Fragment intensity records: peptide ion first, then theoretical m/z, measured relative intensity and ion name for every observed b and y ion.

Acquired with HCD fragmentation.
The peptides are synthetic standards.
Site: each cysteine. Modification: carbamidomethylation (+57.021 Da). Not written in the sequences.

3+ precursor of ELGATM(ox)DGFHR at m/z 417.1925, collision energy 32
Mz = 631.295 | y = 1000 | ann = y5
Mz = 516.268 | y = 810 | ann = y4
Mz = 440.193 | y = 560 | ann = y7 2+
Mz = 175.119 | y = 440 | ann = y1
Mz = 312.178 | y = 330 | ann = y2
Mz = 389.669 | y = 260 | ann = y6 2+
Mz = 778.330 | y = 240 | ann = y6
Mz = 459.246 | y = 160 | ann = y3
Mz = 258.638 | y = 150 | ann = y4 2+
Mz = 504.222 | y = 150 | ann = y9 2+
Mz = 316.151 | y = 80 | ann = y5 2+
Mz = 475.711 | y = 80 | ann = y8 2+
Mz = 879.378 | y = 80 | ann = y7
Mz = 243.134 | y = 60 | ann = b2
Mz = 156.593 | y = 40 | ann = y2 2+

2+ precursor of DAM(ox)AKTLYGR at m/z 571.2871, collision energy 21
Mz = 513.774 | y = 1000 | ann = y9 2+
Mz = 609.336 | y = 570 | ann = y5
Mz = 478.255 | y = 390 | ann = y8 2+
Mz = 334.107 | y = 280 | ann = b3
Mz = 808.468 | y = 250 | ann = y7
Mz = 737.430 | y = 210 | ann = y6
Mz = 405.144 | y = 200 | ann = b4
Mz = 395.204 | y = 110 | ann = y3
Mz = 508.288 | y = 110 | ann = y4
Mz = 232.140 | y = 70 | ann = y2
Mz = 533.239 | y = 70 | ann = b5
Mz = 634.286 | y = 50 | ann = b6
Mz = 910.434 | y = 50 | ann = b8
Mz = 175.119 | y = 30 | ann = y1
Mz = 747.371 | y = 30 | ann = b7
Mz = 187.071 | y = 20 | ann = b2

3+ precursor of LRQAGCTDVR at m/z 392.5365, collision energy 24
Mz = 274.187 | y = 1000 | ann = y2
Mz = 490.262 | y = 820 | ann = y4
Mz = 526.310 | y = 700 | ann = b5
Mz = 389.214 | y = 450 | ann = y3
Mz = 650.293 | y = 310 | ann = y5
Mz = 398.251 | y = 260 | ann = b3
Mz = 469.288 | y = 200 | ann = b4
Mz = 263.658 | y = 150 | ann = b5 2+
Mz = 686.340 | y = 140 | ann = b6
Mz = 707.314 | y = 140 | ann = y6
Mz = 531.759 | y = 130 | ann = y9 2+
Mz = 325.650 | y = 110 | ann = y5 2+
Mz = 245.635 | y = 100 | ann = y4 2+
Mz = 175.119 | y = 80 | ann = y1
Mz = 235.148 | y = 80 | ann = b4 2+
Mz = 270.192 | y = 80 | ann = b2
Mz = 199.629 | y = 60 | ann = b3 2+
Mz = 343.674 | y = 50 | ann = b6 2+
Mz = 778.351 | y = 10 | ann = y7

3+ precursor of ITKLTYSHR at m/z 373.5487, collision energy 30
Mz = 776.405 | y = 1000 | ann = y6
Mz = 663.321 | y = 930 | ann = y5
Mz = 175.119 | y = 570 | ann = y1
Mz = 399.210 | y = 430 | ann = y3
Mz = 562.273 | y = 370 | ann = y4
Mz = 452.754 | y = 260 | ann = y7 2+
Mz = 343.234 | y = 170 | ann = b3
Mz = 503.277 | y = 150 | ann = y8 2+
Mz = 312.178 | y = 120 | ann = y2
Mz = 215.139 | y = 80 | ann = b2
Mz = 388.706 | y = 70 | ann = y6 2+
Mz = 200.109 | y = 60 | ann = y3 2+
Mz = 156.593 | y = 50 | ann = y2 2+
Mz = 281.640 | y = 40 | ann = y4 2+
Mz = 332.164 | y = 30 | ann = y5 2+
Mz = 904.500 | y = 30 | ann = y7

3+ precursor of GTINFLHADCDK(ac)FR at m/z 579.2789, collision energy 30
Mz = 732.838 | y = 1000 | ann = y11 2+
Mz = 789.380 | y = 600 | ann = y12 2+
Mz = 545.740 | y = 570 | ann = y8 2+
Mz = 953.415 | y = 410 | ann = y7
Mz = 675.817 | y = 330 | ann = y10 2+
Mz = 1090.474 | y = 280 | ann = y8
Mz = 602.282 | y = 250 | ann = y9 2+
Mz = 882.377 | y = 190 | ann = y6
Mz = 159.076 | y = 130 | ann = b2
Mz = 767.350 | y = 120 | ann = y5
Mz = 492.293 | y = 110 | ann = y3
Mz = 322.187 | y = 50 | ann = y2
Mz = 1203.557 | y = 50 | ann = y9
Mz = 607.320 | y = 40 | ann = y4
Mz = 175.119 | y = 30 | ann = y1
Mz = 781.359 | y = 30 | ann = b13 2+

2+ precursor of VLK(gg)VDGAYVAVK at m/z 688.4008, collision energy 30
Mz = 921.504 | y = 1000 | ann = y9
Mz = 822.436 | y = 790 | ann = y8
Mz = 582.325 | y = 740 | ann = y10 2+
Mz = 455.298 | y = 630 | ann = b3
Mz = 638.867 | y = 340 | ann = y11 2+
Mz = 1163.642 | y = 320 | ann = y10
Mz = 707.409 | y = 280 | ann = y7
Mz = 317.218 | y = 210 | ann = y3
Mz = 147.113 | y = 140 | ann = y1
Mz = 213.160 | y = 120 | ann = b2
Mz = 246.181 | y = 90 | ann = y2
Mz = 416.287 | y = 90 | ann = y4
Mz = 554.366 | y = 90 | ann = b4
Mz = 579.350 | y = 70 | ann = y5
Mz = 960.515 | y = 70 | ann = b8
Mz = 1130.620 | y = 60 | ann = b10
Mz = 650.387 | y = 30 | ann = y6
Mz = 669.393 | y = 30 | ann = b5
Mz = 797.452 | y = 30 | ann = b7
Mz = 1059.583 | y = 30 | ann = b9
Mz = 480.761 | y = 20 | ann = b8 2+
Mz = 530.295 | y = 20 | ann = b9 2+
Mz = 1229.689 | y = 20 | ann = b11
Mz = 1276.726 | y = 10 | ann = y11

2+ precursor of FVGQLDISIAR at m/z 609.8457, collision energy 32
Mz = 972.547 | y = 1000 | ann = y9
Mz = 674.383 | y = 350 | ann = y6
Mz = 787.467 | y = 350 | ann = y7
Mz = 973.535 | y = 350 | ann = b9
Mz = 247.144 | y = 260 | ann = b2
Mz = 559.356 | y = 240 | ann = y5
Mz = 446.272 | y = 170 | ann = y4
Mz = 915.526 | y = 80 | ann = y8
Mz = 175.119 | y = 70 | ann = y1
Mz = 432.224 | y = 50 | ann = b4
Mz = 246.156 | y = 40 | ann = y2
Mz = 304.166 | y = 40 | ann = b3
Mz = 1071.616 | y = 40 | ann = y10
Mz = 359.240 | y = 30 | ann = y3
Mz = 536.311 | y = 10 | ann = y10 2+
Mz = 545.308 | y = 10 | ann = b5